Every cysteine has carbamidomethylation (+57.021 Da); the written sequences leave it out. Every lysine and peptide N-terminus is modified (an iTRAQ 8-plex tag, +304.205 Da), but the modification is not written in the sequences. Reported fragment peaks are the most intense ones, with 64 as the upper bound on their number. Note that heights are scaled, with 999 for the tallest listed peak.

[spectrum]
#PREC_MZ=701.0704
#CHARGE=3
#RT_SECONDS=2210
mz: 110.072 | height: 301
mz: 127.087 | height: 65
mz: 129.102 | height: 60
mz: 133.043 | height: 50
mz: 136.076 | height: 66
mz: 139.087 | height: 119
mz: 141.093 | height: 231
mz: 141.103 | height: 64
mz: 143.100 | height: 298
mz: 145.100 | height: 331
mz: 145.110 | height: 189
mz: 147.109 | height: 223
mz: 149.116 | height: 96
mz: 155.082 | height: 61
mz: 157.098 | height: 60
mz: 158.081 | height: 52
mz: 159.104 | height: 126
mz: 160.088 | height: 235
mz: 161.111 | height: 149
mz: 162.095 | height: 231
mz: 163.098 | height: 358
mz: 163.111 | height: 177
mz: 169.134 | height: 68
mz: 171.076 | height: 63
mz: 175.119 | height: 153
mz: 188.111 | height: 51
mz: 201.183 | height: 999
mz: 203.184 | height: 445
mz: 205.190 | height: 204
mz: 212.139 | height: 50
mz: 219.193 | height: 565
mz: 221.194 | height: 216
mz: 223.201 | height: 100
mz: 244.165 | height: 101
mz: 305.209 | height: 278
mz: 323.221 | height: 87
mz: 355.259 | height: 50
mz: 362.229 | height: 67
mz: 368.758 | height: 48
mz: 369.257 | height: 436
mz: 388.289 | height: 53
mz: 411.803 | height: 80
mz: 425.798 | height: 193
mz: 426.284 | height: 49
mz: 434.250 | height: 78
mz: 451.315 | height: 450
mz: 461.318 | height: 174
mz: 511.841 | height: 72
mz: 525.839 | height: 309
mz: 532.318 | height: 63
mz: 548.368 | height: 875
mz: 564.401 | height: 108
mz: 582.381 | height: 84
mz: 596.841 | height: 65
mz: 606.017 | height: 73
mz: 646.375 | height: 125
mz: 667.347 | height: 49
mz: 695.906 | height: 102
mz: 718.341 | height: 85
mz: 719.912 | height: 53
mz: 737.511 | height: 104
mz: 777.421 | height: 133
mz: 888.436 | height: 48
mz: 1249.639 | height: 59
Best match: KIAELCDDPK
Certainty: 0.99
Other candidates: none close
PTMs: only the fixed ones
Chemical formula: C71[13C]21H157N22[15N]3O27S
Explained intensity: 29%
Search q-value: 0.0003
Residues whose order the peaks leave open: C6-D7
Assignments:
* 451.315 = y1
* 548.368 = y2
* 737.511 = b1
* 369.257 = b1++
* 425.798 = b2++
* 461.318 = b3++
* 525.839 = b4++
* 582.381 = b5++
* 719.912 = b7++
* 777.421 = b8++
* 133.043 = immonium C(cam)
* 305.209 = cleaved tag

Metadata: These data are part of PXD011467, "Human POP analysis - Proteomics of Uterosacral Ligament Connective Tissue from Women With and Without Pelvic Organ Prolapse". Sample species: Homo sapiens. Recorded for this sample: material: uterosacral ligament connective tissue. The protease here was trypsin. For these measurements the instrument was Q Exactive.